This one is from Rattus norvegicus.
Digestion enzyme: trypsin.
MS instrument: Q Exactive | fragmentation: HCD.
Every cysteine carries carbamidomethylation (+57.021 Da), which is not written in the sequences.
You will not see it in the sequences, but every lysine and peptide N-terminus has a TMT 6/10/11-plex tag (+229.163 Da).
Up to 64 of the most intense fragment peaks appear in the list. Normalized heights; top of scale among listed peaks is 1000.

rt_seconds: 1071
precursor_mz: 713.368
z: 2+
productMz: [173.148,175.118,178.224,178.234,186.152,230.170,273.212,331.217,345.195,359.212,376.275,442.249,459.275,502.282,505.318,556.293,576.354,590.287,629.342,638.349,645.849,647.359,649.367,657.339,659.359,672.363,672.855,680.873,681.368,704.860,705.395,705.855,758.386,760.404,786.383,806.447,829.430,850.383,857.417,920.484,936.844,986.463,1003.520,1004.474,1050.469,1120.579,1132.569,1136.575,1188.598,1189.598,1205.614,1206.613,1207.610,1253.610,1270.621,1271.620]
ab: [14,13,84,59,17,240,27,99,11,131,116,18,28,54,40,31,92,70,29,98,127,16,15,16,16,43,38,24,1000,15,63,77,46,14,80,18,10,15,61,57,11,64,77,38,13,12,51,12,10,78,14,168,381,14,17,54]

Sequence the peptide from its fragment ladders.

The neutral mass of the precursor (m/z 713.368, 2+) is 1424.721 Da.

y-ion series, C-terminus onward, starting at 19.018 (water plus a proton):
y1 376.275: +357.257 = K(+229.16)
y2 505.318: +129.043 = E
y3 576.354: +71.036 = A
y4 705.395: +129.041 = E
y5 806.447: +101.052 = T
y6 920.484: +114.037 = N
MH+ minus the last y ion: 505.24 = a mass that would fit E + M(+15.99), after taking off the terminal +229.16

b-ion ladder, read starting at the N-terminus, from a single proton (1.007):
b1 359.212: +358.205 = E with the terminal +229.16
b? 850.383: +491.171 = a gap of unknown composition
b? 1050.469: +200.086 = a mass that would fit A + E
Gap from the last b ion to MH+ - H2O: 357.25 = K(+229.16)

From b 359.212, y 920.484 and the neutral mass: 147.04 = M(+15.99)

With a calculated mass of 1424.722 Da, EM[+15.9949]NTEAEK is the matched peptide.

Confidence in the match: 0.99
Peak annotations: 376.275 (y1+), 505.318 (y2+), 576.354 (y3+), 705.395 (y4+), 806.447 (y5+), 920.484 (y6+), 359.212 (b1+), 850.383 (b5+), 1050.469 (b7+), 1003.520 (y7-CH4SO+), 442.249 (b2-CH4SO+), 556.293 (b3-CH4SO+), 657.339 (b4-CH4SO+), 786.383 (b5-CH4SO+), 857.417 (b6-CH4SO+), 986.463 (b7-CH4SO+), 331.217 (a1+), 681.368 (p-CH4SO++), 704.860 (p-NH3++), 230.170 (intact tag)